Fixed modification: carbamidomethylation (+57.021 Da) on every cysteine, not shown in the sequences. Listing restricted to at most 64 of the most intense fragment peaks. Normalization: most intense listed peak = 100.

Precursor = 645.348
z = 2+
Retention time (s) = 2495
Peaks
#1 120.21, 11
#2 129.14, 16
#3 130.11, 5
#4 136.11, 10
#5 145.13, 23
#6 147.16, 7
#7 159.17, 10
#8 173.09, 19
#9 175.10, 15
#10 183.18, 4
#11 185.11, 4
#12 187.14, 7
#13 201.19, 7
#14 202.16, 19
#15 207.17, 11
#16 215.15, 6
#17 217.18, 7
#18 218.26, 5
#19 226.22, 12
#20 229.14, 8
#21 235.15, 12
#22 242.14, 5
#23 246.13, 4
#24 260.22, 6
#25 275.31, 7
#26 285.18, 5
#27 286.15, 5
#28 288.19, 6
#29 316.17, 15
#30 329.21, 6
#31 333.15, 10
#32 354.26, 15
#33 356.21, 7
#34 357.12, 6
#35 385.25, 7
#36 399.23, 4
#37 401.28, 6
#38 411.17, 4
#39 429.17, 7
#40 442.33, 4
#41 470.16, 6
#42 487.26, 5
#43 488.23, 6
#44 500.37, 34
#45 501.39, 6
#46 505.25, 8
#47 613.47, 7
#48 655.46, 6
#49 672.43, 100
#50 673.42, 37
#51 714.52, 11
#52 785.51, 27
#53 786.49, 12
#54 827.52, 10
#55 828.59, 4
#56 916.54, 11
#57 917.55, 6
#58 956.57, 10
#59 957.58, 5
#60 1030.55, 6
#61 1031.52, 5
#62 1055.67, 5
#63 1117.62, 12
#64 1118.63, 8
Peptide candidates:
* TASNMLPSTVVR(+14.02) [35%]
Neutral mass: 1288.681 Da
Ions assigned: 672.43 y6, 673.42 y6 13C, 785.51 y7, 145.13 a2, 173.09 b2, 786.49 y7 13C, 1117.62 y10, 916.54 y8, 1118.63 y10 13C, 505.25 b5, 356.21 b4-H2O, 1030.55 y9, 488.23 b5-NH3, 288.19 y2, 655.46 y6-NH3, 260.22 b3, 917.55 y8 13C, 1031.52 y9 13C, 487.26 b5-H2O, 242.14 b3-H2O

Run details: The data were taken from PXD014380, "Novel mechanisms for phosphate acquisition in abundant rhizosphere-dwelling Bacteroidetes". The biological material was derived from Flavobacterium sp. 316. Sample details: strain: DSM2064 (UW101); treatment: phosphate deplete; dose: 50 µM KH2PO4; medium: Minimal A medium with glucose. Cleavage enzyme: trypsin. Data acquired on Orbitrap Fusion ETD. Fragments were measured at unit resolution, so match them within 0.5 m/z.